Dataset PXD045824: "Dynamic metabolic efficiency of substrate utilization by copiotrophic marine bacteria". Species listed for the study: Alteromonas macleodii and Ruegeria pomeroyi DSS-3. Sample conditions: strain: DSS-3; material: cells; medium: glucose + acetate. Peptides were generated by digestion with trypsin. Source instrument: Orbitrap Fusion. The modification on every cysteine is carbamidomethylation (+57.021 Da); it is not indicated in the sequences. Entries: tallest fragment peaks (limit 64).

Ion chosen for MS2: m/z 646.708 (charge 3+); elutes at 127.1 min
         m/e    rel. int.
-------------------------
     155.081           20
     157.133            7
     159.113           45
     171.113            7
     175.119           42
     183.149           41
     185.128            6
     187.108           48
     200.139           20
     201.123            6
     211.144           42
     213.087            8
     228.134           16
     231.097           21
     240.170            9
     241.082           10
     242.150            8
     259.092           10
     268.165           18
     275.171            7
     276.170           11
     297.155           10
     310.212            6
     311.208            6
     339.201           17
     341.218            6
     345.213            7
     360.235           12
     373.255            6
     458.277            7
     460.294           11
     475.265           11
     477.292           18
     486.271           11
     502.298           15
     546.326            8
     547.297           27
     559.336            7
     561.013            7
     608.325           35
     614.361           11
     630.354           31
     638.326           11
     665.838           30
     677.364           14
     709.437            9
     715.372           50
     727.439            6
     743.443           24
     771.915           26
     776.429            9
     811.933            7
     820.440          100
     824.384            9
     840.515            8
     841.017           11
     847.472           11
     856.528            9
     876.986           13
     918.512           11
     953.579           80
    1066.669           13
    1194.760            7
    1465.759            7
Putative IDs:
#1 EEPGLAFKIPLIQEVVR: 99%
Mods: none | Cleavages seen: 10 of 16 | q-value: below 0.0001 | From protein: Protein HflC (hflC, Q5LTT2) | Stretches of unproven order: P3-F7
Marked peaks:
- 175.119: y1
- 373.255: y3
- 502.298: y4
- 630.354: y5
- 743.443: y6
- 856.528: y7
- 953.579: y8
- 477.292: y8 2+
- 1066.669: y9
- 1194.760: y10
- 840.515: y15 2+
- 259.092: b2
- 241.082: b2-H2O
- 231.097: a2
- 242.150: GLA internal
- 268.165: PGL internal
- 339.201: PGLA internal
- 460.294: LAFK internal
- 486.271: PGLAF internal
- 841.017: y15 2+ isotope